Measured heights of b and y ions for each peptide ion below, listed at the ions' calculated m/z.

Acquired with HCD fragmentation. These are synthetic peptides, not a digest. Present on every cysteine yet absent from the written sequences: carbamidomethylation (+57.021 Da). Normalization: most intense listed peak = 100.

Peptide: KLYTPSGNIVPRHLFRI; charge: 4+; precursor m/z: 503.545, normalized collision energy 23
132.102 [3] [y1]
242.186 [3] [b2]
274.681 [2] [y4++]
302.179 [3] [b5++]
313.528 [3] [y7+++]
345.695 [5] [b6++]
346.550 [5] [y8+++]
384.245 [5] [y9+++]
405.250 [6] [b3]
422.259 [9] [y10+++]
431.227 [6] [b8++]
435.271 [2] [y3]
441.267 [15] [y11+++]
469.788 [100] [y7++]
487.769 [8] [b9++]
488.609 [1] [b13+++]
502.628 [37] [y13+++]
506.297 [31] [b4]
519.322 [78] [y8++]
536.311 [8] [y14+++]
537.303 [2] [b10++]
575.864 [29] [y9++]
632.885 [18] [y10++]
661.396 [27] [y11++]
690.382 [6] [b6]
704.912 [13] [y12++]
747.404 [6] [b7]
753.439 [8] [y13++]
803.962 [1] [y14++]
861.446 [13] [b8]
974.531 [5] [b9]

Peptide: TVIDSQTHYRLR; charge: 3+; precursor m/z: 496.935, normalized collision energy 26
201.123 [12] [b2]
530.786 [12] [y8++]
588.299 [22] [y9++]
644.841 [100] [y10++]
694.376 [3] [y11++]

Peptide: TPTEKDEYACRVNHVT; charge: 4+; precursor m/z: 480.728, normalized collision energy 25
110.071 [23] [imm. H]
120.066 [37] [y1]
199.108 [18] [b2]
219.134 [12] [y2]
336.664 [6] [b6++]
373.850 [3] [y9+++]
401.185 [10] [b7++]
429.198 [2] [b4]
443.222 [4] [y7++]
478.740 [12] [y8++]
497.905 [4] [y12+++]
522.240 [3] [b13+++]
540.919 [10] [y13+++]
560.272 [15] [y9++]
567.927 [69] [b14+++]
574.602 [85] [y14+++]
600.949 [33] [b15+++]
606.953 [100] [y15+++]
624.793 [7] [y10++]
682.307 [8] [y11++]
746.354 [8] [y12++]
782.857 [22] [b13++]
801.362 [27] [b7]
851.386 [9] [b14++]

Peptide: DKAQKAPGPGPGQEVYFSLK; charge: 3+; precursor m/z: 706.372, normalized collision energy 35
147.113 [100] [y1]
244.129 [59] [b2]
260.197 [53] [y2]
315.166 [42] [b3]
321.682 [4] [b6++]
347.229 [77] [y3]
370.208 [4] [b7++]
398.719 [9] [b8++]
443.225 [24] [b4]
447.246 [5] [b9++]
475.756 [8] [b10++]
494.297 [51] [y4]
524.283 [3] [b11++]
552.793 [5] [b12++]
571.320 [17] [b5]
584.306 [56] [y10++]
612.817 [7] [y11++]
616.823 [7] [b13++]
642.357 [42] [b6]
657.361 [54] [y5]
661.343 [56] [y12++]
681.344 [19] [b14++]
689.854 [19] [y13++]
730.878 [12] [b15++]
738.380 [54] [y14++]
756.429 [33] [y6]
773.899 [11] [y15++]
796.431 [28] [b8]
812.410 [5] [b16++]
837.946 [8] [y16++]
885.472 [32] [y7]
893.484 [6] [b9]
901.975 [3] [y17++]
929.460 [4] [b18++]
937.494 [11] [y18++]
950.505 [17] [b10]
1013.530 [10] [y8]
1070.552 [27] [y9]
1104.580 [3] [b12]
1167.604 [23] [y10]
1224.626 [16] [y11]
1321.679 [3] [y12]

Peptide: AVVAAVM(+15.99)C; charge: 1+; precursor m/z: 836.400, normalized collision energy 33
171.113 [18] [b2]
179.048 [7] [y1]
270.181 [27] [b3]
326.084 [100] [y2]
341.218 [49] [b4]
412.255 [73] [b5]
425.152 [29] [y3]
496.189 [6] [y4]
511.324 [14] [b6]
567.227 [6] [y5]

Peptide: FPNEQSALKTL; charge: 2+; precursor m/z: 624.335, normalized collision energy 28
132.102 [6] [y1]
233.150 [70] [y2]
245.128 [17] [b2]
359.171 [7] [b3]
361.245 [36] [y3]
474.329 [7] [y4]
488.214 [14] [b4]
502.275 [3] [y9++]
508.264 [4] [b9++]
545.366 [3] [y5]
550.801 [100] [y10++]
558.788 [70] [b10++]
616.273 [8] [b5]
632.398 [13] [y6]
703.305 [6] [b6]
760.456 [9] [y7]
774.342 [18] [b7]
887.426 [48] [b8]
889.499 [7] [y8]
1003.542 [26] [y9]
1015.521 [35] [b9]
1100.595 [9] [y10]
1116.568 [2] [b10]